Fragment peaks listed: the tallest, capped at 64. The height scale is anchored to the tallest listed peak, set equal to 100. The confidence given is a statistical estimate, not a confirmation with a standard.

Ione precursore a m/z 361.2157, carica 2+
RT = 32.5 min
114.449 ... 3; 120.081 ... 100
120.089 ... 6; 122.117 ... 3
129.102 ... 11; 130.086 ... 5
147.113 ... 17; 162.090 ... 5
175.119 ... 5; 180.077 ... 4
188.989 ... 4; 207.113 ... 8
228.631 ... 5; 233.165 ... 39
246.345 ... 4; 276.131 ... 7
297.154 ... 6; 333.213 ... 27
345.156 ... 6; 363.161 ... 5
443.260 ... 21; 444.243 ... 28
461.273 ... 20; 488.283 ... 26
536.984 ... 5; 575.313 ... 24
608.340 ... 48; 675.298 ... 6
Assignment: LFQSVK [65%]; alternatively IFQSVK [30%]
These differ only by I and L, which have the same mass.
Measured neutral mass: 720.417 Da
Assignments, assuming the first:
* 120.081 = imm F
* 129.102 = y1-H2O
* 130.086 = y1-NH3
* 147.113 = y1
* 233.165 = a2
* 276.131 = int(FQ)
* 333.213 = y3
* 443.260 = y4-H2O
* 444.243 = y4-NH3
* 461.273 = y4
* 575.313 = b5
* 608.340 = y5

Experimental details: Derived from Homo sapiens. Peptide fragmentation: HCD.